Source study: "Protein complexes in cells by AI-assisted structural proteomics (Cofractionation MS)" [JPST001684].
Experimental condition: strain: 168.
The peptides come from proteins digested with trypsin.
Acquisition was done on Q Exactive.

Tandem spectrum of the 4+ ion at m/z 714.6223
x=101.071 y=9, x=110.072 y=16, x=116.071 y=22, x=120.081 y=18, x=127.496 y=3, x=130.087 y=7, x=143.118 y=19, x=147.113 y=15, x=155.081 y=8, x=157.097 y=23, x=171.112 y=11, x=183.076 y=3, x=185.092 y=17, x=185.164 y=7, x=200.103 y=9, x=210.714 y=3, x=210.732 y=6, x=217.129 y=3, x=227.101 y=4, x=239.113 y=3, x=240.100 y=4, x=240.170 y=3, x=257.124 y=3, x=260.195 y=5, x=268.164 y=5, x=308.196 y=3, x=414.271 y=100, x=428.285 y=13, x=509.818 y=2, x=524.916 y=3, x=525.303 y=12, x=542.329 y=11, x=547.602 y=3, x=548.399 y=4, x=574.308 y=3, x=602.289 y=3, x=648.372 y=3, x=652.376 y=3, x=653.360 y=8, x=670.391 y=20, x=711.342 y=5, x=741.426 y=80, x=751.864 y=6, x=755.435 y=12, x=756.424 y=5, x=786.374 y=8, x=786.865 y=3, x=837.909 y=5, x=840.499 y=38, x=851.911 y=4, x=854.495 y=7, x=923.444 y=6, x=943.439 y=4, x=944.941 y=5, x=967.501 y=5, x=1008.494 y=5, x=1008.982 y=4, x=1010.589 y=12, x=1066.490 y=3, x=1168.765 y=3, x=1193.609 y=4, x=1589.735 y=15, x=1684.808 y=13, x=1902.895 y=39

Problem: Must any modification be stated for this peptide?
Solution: Yep: methylation on E18.

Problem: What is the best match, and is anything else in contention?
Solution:
* SPFGGGVHTPELHADSLE[+14.0157]GLVAQQPGIK: probable, 90%

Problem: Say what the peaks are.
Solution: 101.071 immonium Q, 110.072 immonium H, 120.081 immonium F, 130.087 y1-NH3, 143.118 internal GL-CO, 147.113 y1, 155.081 internal PG, 157.097 a2, 171.112 internal GL, 185.092 b2, 200.103 internal AQ, 227.101 internal PE, 239.113 internal HT, 257.124 internal QQ, 260.195 y2, 268.164 internal PGI, 414.271 y4, 525.303 y5-NH3, 542.329 y5, 602.289 b7, 653.360 y6-NH3, 670.391 y6, 741.426 y7, 786.374 b16-H2O++, 840.499 y8, 851.911 b17++, 923.444 b18++, 1008.494 b20++, 1010.589 y10, 1066.490 b11, 1589.735 b16, 1684.808 b17-H2O, 1902.895 b19

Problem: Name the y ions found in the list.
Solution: y1, y2, y4, y5, y6, y7, y8 and y10.

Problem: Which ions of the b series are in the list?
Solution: b2, b7, b11, b16, b17, b18, b19 and b20.

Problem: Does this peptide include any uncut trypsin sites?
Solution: Missed sites: 0.

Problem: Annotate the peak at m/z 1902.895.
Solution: mz=1902.895; ion=b19; description=the first 19 residues (SPFGGGVHTPELHADSLEG), charge 1+